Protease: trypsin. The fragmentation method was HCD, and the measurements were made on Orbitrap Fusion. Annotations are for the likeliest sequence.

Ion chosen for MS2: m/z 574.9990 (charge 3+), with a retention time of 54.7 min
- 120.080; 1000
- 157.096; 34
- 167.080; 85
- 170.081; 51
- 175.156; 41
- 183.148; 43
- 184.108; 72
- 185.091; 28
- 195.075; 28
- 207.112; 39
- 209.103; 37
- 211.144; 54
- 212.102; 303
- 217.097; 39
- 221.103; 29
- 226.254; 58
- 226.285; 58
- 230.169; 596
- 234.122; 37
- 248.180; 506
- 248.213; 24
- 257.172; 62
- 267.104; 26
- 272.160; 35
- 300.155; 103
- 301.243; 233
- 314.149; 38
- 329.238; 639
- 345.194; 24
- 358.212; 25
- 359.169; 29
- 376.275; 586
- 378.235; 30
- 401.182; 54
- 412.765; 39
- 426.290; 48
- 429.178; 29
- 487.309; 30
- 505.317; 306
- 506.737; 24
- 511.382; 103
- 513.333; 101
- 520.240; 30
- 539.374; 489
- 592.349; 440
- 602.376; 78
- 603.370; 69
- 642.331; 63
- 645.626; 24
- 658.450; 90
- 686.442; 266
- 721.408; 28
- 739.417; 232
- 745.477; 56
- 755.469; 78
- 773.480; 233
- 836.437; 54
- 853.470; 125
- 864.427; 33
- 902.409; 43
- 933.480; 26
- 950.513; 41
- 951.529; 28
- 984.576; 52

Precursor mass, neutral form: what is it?
From (m/z − 1.00728) × 3 we get 1721.975 Da.

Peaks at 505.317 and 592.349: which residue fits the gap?
The distance between the peaks is 87.032, which fits the residue mass of serine (S), 87.032.

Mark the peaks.
imm(F) 120.080, b1 329.238, cleaved tag 230.169, y1 376.275, b3 539.374, y3 592.349, y2 505.317, internal PN 212.102, b4 686.442, b5 773.480, a1 301.243, y4 739.417, a3 511.382, a4 658.450, internal SP-H2O 167.080, b5-H2O 755.469, internal PN-CO 184.108, a5 745.477, internal PL 211.144, y5-NH3 836.437, b7 984.576, b2 426.290, internal PL-CO 183.148, y6 950.513, internal SP-CO 157.096, y2-H2O 487.309, internal PNF 359.169, internal SP 185.091, y4-H2O 721.408, y6-NH3 933.480, internal PLF 358.212

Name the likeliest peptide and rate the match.
[+229.1629]-VPLFSPNFSEK[+229.1629]
ID confidence: secure

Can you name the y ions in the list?
y1, y2, y3, y4 and y6.